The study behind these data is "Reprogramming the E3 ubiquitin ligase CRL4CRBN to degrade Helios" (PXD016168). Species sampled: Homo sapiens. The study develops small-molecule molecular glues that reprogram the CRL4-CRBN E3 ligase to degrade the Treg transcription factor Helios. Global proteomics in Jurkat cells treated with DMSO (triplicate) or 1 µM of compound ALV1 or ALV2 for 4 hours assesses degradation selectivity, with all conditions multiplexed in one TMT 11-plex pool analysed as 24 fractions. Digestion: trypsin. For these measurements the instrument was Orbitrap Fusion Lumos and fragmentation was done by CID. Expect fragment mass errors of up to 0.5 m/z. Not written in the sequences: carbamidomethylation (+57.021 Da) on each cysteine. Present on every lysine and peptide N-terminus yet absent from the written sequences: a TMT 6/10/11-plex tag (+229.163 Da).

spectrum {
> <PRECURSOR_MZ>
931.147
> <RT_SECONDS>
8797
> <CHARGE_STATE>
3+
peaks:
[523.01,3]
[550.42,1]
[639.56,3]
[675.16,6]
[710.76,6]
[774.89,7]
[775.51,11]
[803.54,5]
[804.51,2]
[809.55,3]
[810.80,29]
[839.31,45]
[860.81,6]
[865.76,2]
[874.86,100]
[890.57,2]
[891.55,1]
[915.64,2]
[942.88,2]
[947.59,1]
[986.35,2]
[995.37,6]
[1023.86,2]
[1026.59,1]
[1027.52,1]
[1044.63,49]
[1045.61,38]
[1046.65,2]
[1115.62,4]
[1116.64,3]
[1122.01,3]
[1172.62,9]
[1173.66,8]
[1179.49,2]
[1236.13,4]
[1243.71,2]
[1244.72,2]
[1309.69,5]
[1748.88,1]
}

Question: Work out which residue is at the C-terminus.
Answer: The residue is arginine (R).

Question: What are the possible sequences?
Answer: HQNSLPELEAAEAGAPGSGPVDLFR
Posterior probability: 99%

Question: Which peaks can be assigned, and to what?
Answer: {"y10++": 523.01, "y4": 550.42, "b9++": 639.56, "b10++": 675.16, "b12++": 774.89, "y7": 803.54, "y7 isotope": 804.51, "b5": 809.55, "b13++": 810.80, "b14++": 839.31, "b15++": 874.86, "y8": 890.57, "y8 isotope": 891.55, "y9": 947.59, "b18++": 995.37, "b19++": 1023.86, "y10": 1044.63, "y10 isotope": 1045.61, "y11": 1115.62, "y11 isotope": 1116.64, "y12": 1172.62, "y12 isotope": 1173.66, "y13": 1243.71, "y13 isotope": 1244.72}

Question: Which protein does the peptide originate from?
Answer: Leukocyte receptor cluster member 1 (LENG1, Q96BZ8), residues 56 to 80.

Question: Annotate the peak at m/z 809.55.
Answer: Peak at m/z 809.55, assigned b5: the first 5 residues (HQNSL), charge 1+.

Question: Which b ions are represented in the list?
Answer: b5, b9, b10, b12, b13, b14, b15, b18 and b19.